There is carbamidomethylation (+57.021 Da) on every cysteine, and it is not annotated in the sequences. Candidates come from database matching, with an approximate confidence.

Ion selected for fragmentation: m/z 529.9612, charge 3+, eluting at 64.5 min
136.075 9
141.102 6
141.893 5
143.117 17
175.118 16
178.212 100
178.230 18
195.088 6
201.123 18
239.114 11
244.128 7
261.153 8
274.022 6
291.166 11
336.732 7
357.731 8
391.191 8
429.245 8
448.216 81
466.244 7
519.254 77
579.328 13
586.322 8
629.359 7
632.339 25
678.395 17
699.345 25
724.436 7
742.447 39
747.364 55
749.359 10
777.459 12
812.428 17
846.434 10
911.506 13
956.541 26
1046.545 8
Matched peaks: y4 = 448.216; y5 = 519.254; y7 = 747.364; b6 = 742.447; b8 = 956.541; y6 = 632.339; internal-IS = 201.123; y1 = 175.118; y8 = 846.434; y3 = 391.191; b3 = 429.245; y10 = 1046.545; b5 = 629.359; b6-H2O = 724.436
Interpretation: VSK(gg)ISLVDLAGSER
Probability: 0.99
Mods: a diglycine remnant of ubiquitin on K3
Cleavages seen: 10 of 13
Observed mass: 1586.862 Da

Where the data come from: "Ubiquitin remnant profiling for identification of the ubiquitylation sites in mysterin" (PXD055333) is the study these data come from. In terms of species, the sample is from Homo sapiens. Conditions of this sample: strain: HEK293T; material: cells; genotype: mysterin wild type overexpression; extract: K-ε-GG ubiquitin remnant peptide enrichment. Digestion protease: trypsin. Precursors were fragmented using HCD; instrument: Orbitrap Fusion Lumos.